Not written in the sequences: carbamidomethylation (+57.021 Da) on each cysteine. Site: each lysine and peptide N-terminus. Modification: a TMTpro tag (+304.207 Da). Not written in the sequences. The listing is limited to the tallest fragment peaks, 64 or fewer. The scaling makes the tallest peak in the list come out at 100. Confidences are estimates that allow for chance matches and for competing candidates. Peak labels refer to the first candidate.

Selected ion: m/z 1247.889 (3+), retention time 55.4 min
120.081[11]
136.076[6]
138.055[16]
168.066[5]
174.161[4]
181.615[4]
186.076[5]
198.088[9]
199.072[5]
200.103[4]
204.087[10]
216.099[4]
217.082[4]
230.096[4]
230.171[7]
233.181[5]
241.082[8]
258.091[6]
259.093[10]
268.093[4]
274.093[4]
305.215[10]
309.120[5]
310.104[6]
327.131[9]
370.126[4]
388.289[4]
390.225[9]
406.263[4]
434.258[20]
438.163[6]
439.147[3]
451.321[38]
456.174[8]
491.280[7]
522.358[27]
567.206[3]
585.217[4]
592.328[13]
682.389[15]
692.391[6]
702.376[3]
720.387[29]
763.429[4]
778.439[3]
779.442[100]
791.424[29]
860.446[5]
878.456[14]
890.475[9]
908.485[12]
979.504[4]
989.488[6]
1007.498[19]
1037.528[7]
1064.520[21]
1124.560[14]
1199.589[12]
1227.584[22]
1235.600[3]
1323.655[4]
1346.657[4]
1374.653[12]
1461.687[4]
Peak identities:
  451.321 y1 +K
  522.358 y2 +A
  682.389 y3 +C
  779.442 y4 +P
  390.225 y4^2+
  908.485 y5 +E
  1037.528 y6 +E
  1124.560 y7 +S
  1323.655 y9 +AQ
  434.258 b1 +E
  491.280 b2 +G
  592.328 b3 +T
  720.387 b4 +Q
  791.424 b5 +A
  878.456 b6 +S
  1007.498 b7 +E
  1064.520 b8 +G
  1227.584 b9 +Y
  1374.653 b10 +F
  1461.687 b11 +S
  890.475 y5-H2O
  1235.600 y8-NH3
  702.376 b4-H2O
  860.446 b6-H2O
  989.488 b7-H2O
  406.263 a1
  692.391 a4
  763.429 a5
  979.504 a7
  1199.589 a9
  1346.657 a10
  198.088 int(SQ-H2O)
  199.072 int(SE-H2O)
  200.103 int(QA)
  216.099 int(SQ)
  217.082 int(SE)
  230.096 int(PC-CO)
  241.082 int(EE-H2O)
  258.091 int(PC)
  259.093 int(EE)
  120.081 F immonium
  136.076 Y immonium
  305.215 cleaved tag
Best match: EGTQASEGYFSQS[Phospho]QEEEFAQSEEPCAK
Estimated confidence: strong, 90%
Could also be: EGTQASEGYFS[Phospho]QSQEEEFAQSEEPCAK - very weak, 5%
Positional isomers that this scan does not fully resolve.
Modified residues: phosphorylation on S13
Formula: C143[13C]14H236N35[15N]4O62PS
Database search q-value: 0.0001
Source protein: Drebrin (Dbn1, Q9QXS6)
Position in protein: 646-672
Organism: Mus musculus
Measured neutral mass: 3740.645 Da

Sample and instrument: Sampled organism(s): Mus musculus. The sample: strain: C57BL/6J; material: substantia nigra; extract: phosphopeptide enrichment (Fe-NTA); method: TMTpro multiplex, Orbitrap LC-MS/MS; mixed conditions: alpha-synuclein monomer or preformed fibril injection, normoxia (21% oxygen) or hypoxia (11% oxygen). Proteins were digested with trypsin. Frag. method: HCD.